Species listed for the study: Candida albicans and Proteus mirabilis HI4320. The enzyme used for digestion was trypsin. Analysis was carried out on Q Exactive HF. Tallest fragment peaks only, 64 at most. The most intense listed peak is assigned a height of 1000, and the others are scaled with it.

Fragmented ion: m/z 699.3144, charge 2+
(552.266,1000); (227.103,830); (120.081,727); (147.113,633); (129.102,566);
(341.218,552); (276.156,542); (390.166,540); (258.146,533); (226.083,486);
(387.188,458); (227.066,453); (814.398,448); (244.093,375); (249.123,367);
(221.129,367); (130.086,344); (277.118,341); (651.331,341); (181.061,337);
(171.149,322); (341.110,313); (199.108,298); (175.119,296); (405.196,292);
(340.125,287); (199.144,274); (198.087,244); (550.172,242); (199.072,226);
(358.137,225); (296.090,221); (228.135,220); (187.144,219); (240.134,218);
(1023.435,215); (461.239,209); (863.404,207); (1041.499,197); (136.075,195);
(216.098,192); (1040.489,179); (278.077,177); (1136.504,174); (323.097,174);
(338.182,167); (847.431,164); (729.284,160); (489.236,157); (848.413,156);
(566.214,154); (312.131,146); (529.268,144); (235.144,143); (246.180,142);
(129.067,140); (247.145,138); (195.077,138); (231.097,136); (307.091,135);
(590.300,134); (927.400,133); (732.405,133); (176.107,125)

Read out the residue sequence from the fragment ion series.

The neutral mass is 1396.614 Da for the 2+ precursor at m/z 699.3144.

Series: y; read from: C-terminus; start: water plus a proton (19.018):
y1 147.113: +128.095 = K
y2 276.156: +129.043 = E
y3 405.196: +129.040 = E
y4 552.266: +147.070 = F
y5 651.331: +99.065 = V
y6 814.398: +163.067 = Y
y8 1040.489: +226.091 = tentatively E + P, order unknown
What remains between the final y ion and the whole peptide (MH+)? 357.13 = unidentified residues

b ions read from the N-terminal end; the starting point is a proton (1.007):
b2 244.093: +243.086 = tentatively D + Q, or E + N, or G + W, order unknown
b3 358.137: +114.044 = N

Combined: [243.086]N[226.091]YVFEEK. These steps give only the mass of each gap.

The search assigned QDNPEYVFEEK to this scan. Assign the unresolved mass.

QD accounts for the 243.086 gap (calc. 243.086).
PE accounts for the 226.091 gap (calc. 226.095).
Whole peptide: calculated 1396.615 Da, measured 1396.614.

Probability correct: 99%
Ion assignments:
147.113,y1
276.156,y2
405.196,y3
552.266,y4
651.331,y5
814.398,y6
1040.489,y8
244.093,b2
358.137,b3
129.102,y1-H2O
130.086,y1-NH3
258.146,y2-H2O
387.188,y3-H2O
1136.504,y9-H2O
226.083,b2-H2O
227.066,b2-NH3
340.125,b3-H2O
341.110,b3-NH3
566.214,b5-H2O
729.284,b6-H2O
216.098,a2
199.108,int. PE-CO
227.103,int. PE
247.145,int. VF
249.123,int. FE-CO
277.118,int. FE
390.166,int. PEY
489.236,int. PEYV
120.081,imm(F)
136.075,imm(Y)
1041.499,y8 13C